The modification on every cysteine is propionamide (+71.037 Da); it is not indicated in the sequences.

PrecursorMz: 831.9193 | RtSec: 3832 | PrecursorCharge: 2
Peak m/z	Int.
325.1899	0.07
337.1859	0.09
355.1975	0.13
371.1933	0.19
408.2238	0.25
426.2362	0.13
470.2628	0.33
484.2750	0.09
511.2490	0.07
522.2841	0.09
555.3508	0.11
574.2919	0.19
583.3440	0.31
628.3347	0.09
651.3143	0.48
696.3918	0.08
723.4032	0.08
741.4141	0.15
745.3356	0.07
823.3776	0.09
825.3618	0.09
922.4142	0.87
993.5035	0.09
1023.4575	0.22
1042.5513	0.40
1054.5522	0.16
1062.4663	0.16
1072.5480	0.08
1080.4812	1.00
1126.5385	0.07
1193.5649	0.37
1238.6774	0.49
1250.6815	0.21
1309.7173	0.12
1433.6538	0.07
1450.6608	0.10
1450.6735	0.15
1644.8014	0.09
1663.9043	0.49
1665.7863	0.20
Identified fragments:
1080.4812: y9
922.4142: y7
651.3143: y5
1193.5649: y10
470.2628: b4
583.3440: b5
1023.4575: y8
371.1933: int(IEQ)
1062.4663: y9-H2O
741.4141: b7
1450.6735: y12
555.3508: a5
484.2750: int(IEQL)
825.3618: y6
723.4032: b7-H2O
1433.6538: y12-NH3
Best match: VIEQLGTPCPEFMK
P(correct): 99%
PTMs: only the fixed ones; Formula: C74H119N17O22S2; Precursor error: +5.0 ppm; Measured neutral mass: 1661.824 Da

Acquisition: Sample from Homo sapiens. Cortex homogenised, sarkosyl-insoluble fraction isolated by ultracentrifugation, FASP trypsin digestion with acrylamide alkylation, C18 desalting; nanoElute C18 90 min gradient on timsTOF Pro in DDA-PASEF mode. Experimental condition: material: cerebral cortex; clinical group: chronic traumatic encephalopathy; extract: sarkosyl-insoluble fraction. Digested with trypsin. Which instrument? timsTOF Pro.